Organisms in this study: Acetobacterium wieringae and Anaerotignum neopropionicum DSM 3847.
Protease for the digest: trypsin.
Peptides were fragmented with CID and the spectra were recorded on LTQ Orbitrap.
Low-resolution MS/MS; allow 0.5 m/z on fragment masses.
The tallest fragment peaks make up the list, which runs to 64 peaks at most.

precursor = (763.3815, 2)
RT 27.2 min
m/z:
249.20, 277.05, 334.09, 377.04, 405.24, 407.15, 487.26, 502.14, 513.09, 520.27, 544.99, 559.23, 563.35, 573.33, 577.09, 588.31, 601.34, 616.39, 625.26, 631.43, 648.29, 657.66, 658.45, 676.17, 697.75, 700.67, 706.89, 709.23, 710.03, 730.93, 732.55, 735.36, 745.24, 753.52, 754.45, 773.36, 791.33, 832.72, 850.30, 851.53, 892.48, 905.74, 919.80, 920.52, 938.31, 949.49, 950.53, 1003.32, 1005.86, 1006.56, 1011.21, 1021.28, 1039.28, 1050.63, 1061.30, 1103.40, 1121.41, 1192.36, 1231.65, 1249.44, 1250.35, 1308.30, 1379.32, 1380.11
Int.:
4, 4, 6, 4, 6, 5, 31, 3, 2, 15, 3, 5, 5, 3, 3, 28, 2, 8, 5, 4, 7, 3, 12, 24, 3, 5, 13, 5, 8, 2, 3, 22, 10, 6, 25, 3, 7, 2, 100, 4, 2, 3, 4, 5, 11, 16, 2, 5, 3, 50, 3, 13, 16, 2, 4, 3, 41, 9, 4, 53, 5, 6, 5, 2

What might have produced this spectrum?
1. IYGADGVDFTPTAAK	99%

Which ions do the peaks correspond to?
249.20 a2, 277.05 b2, 334.09 b3, 377.04 a4, 405.24 b4, 487.26 y5, 502.14 b5-18, 520.27 b5, 559.23 b6-18, 577.09 b6, 588.31 y6, 616.39 y13-18^2, 625.26 y13^2, 648.29 a7, 676.17 b7, 706.89 y14^2, 735.36 y7, 754.45 parent-18^2, 773.36 b8-18, 791.33 b8, 850.30 y8, 938.31 b9, 949.49 y9, 950.53 y9 13C, 1006.56 y10, 1021.28 b10-18, 1039.28 b10, 1103.40 y11-18, 1121.41 y11, 1192.36 y12, 1249.44 y13, 1250.35 y13 13C

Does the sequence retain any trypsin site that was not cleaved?
It has none.